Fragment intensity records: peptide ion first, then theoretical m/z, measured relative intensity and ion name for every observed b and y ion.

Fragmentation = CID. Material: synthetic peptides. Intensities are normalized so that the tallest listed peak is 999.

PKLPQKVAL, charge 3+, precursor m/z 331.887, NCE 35
132.1019	358	y(1)
203.1390	94	y(2)
218.6496	38	b(4)++
226.1550	151	b(2)
282.6788	38	b(5)++
302.2074	94	y(3)
339.2391	132	b(3)
346.7263	75	b(6)++
384.7525	75	y(7)++
396.2605	283	b(7)++
430.3024	264	y(4)
431.7791	999	b(8)++
448.8000	415	y(8)++
558.3610	38	y(5)
564.3504	38	b(5)
655.4138	57	y(6)

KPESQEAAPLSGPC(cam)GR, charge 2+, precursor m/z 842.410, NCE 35
355.1976	105	b(3)
392.1711	26	y(3)
442.2296	105	b(4)
469.7325	53	b(9)++
489.2238	131	y(4)
546.2453	368	y(5)
570.2882	79	b(5)
598.3013	79	b(12)++
633.2773	368	y(6)
665.3145	26	y(13)++
699.3308	289	b(6)
726.8430	53	b(14)++
746.3614	105	y(7)
755.3538	53	b(15)++
770.3679	368	b(7)
778.3621	526	y(15)++
914.4512	999	y(9)
938.4578	26	b(9)
985.4884	762	y(10)
1051.5419	184	b(10)
1114.5310	421	y(11)
1138.5739	210	b(11)
1195.5953	79	b(12)
1242.5896	158	y(12)
1329.6216	736	y(13)
1452.6787	26	b(14)
1458.6642	421	y(14)
1509.7002	53	b(15)
1555.7169	131	y(15)

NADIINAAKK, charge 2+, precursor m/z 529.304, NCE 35
186.0873	450	b(2)
266.1661	40	y(5)++
275.2078	60	y(2)
301.1143	370	b(3)
346.2449	60	y(3)
379.2502	70	y(7)++
414.1983	320	b(4)
417.2820	100	y(4)
436.7636	639	y(8)++
456.2509	40	b(9)++
472.2822	490	y(9)++
641.3253	20	b(6)
644.4090	999	y(6)
712.3624	50	b(7)
757.4930	519	y(7)
783.3995	70	b(8)
872.5200	719	y(8)
911.4945	30	b(9)
943.5571	30	y(9)

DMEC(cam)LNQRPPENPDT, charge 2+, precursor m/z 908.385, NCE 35
332.1452	140	y(3)
446.1881	50	y(4)
536.1479	10	b(4)
649.2320	50	b(5)
672.2835	30	y(6)
720.8304	60	y(12)++
742.8165	150	b(12)++
763.2750	30	b(6)
769.3363	999	y(7)
785.3517	50	y(13)++
791.3428	30	b(13)++
848.8563	150	b(14)++
850.8720	30	y(14)++
891.3335	180	b(7)
925.4374	170	y(8)
1047.4346	979	b(8)
1053.4960	40	y(9)
1144.4874	10	b(9)
1167.5389	90	y(10)
1280.6229	20	y(11)
1370.5828	120	b(11)
1484.6257	350	b(12)

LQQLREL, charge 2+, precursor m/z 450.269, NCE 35
242.1499	420	b(2)
329.6978	20	y(5)++
370.2085	100	b(3)
384.7218	90	b(6)++
393.7271	110	y(6)++
417.2456	140	y(3)
483.2926	50	b(4)
530.3297	250	y(4)
658.3882	999	y(5)
786.4468	20	y(6)

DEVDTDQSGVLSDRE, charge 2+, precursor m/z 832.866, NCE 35
245.0768	50	b(2)
304.1616	70	y(2)
344.1452	70	b(3)
419.1885	160	y(3)
431.7169	20	y(8)++
459.1722	60	b(4)
506.2205	869	y(4)
560.2198	100	b(5)
603.7835	20	y(11)++
619.3046	999	y(5)
661.2969	40	y(12)++
675.2468	90	b(6)
710.8312	450	y(13)++
718.3730	110	y(6)
759.3394	230	b(14)++
775.3945	400	y(7)
803.3054	120	b(7)
862.4265	440	y(8)
890.3374	160	b(8)
947.3589	60	b(9)
990.4850	200	y(9)
1046.4272	559	b(10)
1105.5120	250	y(10)
1159.5114	509	b(11)
1206.5597	220	y(11)
1246.5433	110	b(12)
1321.5867	380	y(12)
1361.5703	50	b(13)
1420.6550	30	y(13)

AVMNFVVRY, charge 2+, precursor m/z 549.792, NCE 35
171.1128	50	b(2)
182.0812	140	y(1)
302.1533	60	b(3)
338.1823	619	y(2)
399.2189	20	y(6)++
416.1962	70	b(4)
437.2507	420	y(3)
459.2549	999	b(8)++
464.7391	589	y(7)++
514.2733	30	y(8)++
536.3191	390	y(4)
563.2646	150	b(5)
662.3331	150	b(6)
683.3875	180	y(5)
761.4014	260	b(7)
797.4304	240	y(6)
917.5026	470	b(8)
928.4709	330	y(7)

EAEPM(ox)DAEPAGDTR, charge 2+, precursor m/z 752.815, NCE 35
276.1666	80	y(2)
330.1296	20	b(3)
448.2150	50	y(4)
519.2521	20	y(5)
588.2535	999	y(11)++
616.3049	709	y(6)
652.7748	70	y(12)++
689.2447	40	b(6)
745.3475	160	y(7)
760.2818	20	b(7)
816.3846	70	y(8)
889.3244	240	b(8)
931.4116	60	y(9)
1078.4470	10	y(10)
1175.4998	130	y(11)
1229.4626	50	b(12)

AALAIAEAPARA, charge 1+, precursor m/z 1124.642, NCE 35
327.2027	20	b(4)
414.2459	110	y(4)
440.2867	30	b(5)
485.2831	420	y(5)
511.3239	20	b(6)
614.3256	20	y(6)
640.3665	60	b(7)
685.3628	30	y(7)
711.4036	60	b(8)
798.4468	30	y(8)
808.4564	10	b(9)
869.4839	50	y(9)
982.5680	40	y(10)
1035.5946	330	b(11)
1053.6051	999	y(11)

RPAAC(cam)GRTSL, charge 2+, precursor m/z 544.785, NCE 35
219.1339	61	y(2)
254.1611	71	b(2)
307.1474	30	b(6)++
320.1816	30	y(3)
325.1983	30	b(3)
382.6896	10	y(7)++
385.1979	444	b(7)++
396.2354	71	b(4)
418.2082	121	y(8)++
435.7218	182	b(8)++
466.7346	252	y(9)++
476.2827	20	y(4)
479.2378	999	b(9)++
533.3042	50	y(5)
556.2661	91	b(5)
613.2875	91	b(6)
693.3348	61	y(6)
764.3719	101	y(7)
835.4091	172	y(8)
932.4619	858	y(9)